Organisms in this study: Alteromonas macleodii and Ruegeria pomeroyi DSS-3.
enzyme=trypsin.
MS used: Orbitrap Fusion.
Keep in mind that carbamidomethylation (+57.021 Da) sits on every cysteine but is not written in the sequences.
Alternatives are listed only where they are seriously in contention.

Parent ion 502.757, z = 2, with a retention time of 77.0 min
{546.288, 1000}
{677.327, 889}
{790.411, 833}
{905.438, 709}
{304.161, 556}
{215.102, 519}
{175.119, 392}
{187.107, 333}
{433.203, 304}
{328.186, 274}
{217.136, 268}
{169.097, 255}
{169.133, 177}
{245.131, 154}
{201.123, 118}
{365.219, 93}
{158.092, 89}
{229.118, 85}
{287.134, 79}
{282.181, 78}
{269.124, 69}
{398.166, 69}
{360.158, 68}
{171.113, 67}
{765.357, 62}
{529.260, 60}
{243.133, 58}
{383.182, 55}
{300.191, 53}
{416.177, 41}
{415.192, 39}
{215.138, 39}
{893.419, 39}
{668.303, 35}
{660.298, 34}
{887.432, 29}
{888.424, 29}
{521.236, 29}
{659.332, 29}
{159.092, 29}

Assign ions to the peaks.
175.119 -> y1 +R, 304.161 -> y2 +E, 433.203 -> y3 +E, 546.288 -> y4 +L, 677.327 -> y5 +M, 790.411 -> y6 +L, 905.438 -> y7 +D, 215.102 -> b2 +VD, 328.186 -> b3 +L, 158.092 -> y1-NH3, 287.134 -> y2-NH3, 415.192 -> y3-H2O, 416.177 -> y3-NH3, 529.260 -> y4-NH3, 660.298 -> y5-NH3, 887.432 -> y7-H2O, 187.107 -> a2, 300.191 -> a3, 201.123 -> int(DL-CO), 215.138 -> int(LE-CO), 217.136 -> int(LM-CO), 229.118 -> int(DL), 243.133 -> int(LE), 245.131 -> int(LM), 360.158 -> int(DLM)

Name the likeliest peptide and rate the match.
VDLMLEER
Estimated probability: 0.99